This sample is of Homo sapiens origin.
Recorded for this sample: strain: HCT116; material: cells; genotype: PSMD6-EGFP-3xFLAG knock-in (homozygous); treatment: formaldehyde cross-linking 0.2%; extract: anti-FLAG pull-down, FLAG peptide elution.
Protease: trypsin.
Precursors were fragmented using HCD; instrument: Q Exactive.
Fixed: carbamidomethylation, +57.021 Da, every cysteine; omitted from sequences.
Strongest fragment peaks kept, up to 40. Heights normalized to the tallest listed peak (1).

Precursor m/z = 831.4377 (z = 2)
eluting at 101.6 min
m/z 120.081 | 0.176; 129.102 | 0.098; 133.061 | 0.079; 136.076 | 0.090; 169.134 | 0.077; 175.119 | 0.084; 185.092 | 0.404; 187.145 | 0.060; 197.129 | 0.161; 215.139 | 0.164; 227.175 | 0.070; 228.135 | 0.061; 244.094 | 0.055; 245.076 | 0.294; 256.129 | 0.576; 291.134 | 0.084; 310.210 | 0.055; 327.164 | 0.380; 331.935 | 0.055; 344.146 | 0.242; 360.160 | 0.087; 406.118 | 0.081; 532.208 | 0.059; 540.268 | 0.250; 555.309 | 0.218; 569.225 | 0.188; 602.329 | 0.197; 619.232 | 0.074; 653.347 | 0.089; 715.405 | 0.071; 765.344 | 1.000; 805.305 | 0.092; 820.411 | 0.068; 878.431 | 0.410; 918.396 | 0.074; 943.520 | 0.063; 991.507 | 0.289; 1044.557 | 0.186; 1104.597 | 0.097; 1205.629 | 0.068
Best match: EDVLTLLLPVM[Dioxidation]GDSK
Confidence: 0.85
Runners-up: something else (0.15)
Mods: dioxidation on M11
Explained intensity: 54%
Protein: 26S proteasome non-ATPase regulatory subunit 2 (PSMD2, Q13200)
Assignments: 765.344 [y7], 878.431 [y8], 245.076 [b2], 991.507 [y9], 540.268 [b5-H2O], 344.146 [b3], 569.225 [y5], 215.139 [internal LT], 197.129 [internal PV], 129.102 [y1-H2O], 1104.597 [y10], 653.347 [b6-H2O], 360.160 [internal PVM[Dioxidation]], 169.134 [internal PV-CO], 227.175 [internal LL], 1205.629 [y11], 187.145 [internal LT-CO], 532.208 [internal PVM[Dioxidation]GD], 310.210 [internal LPV]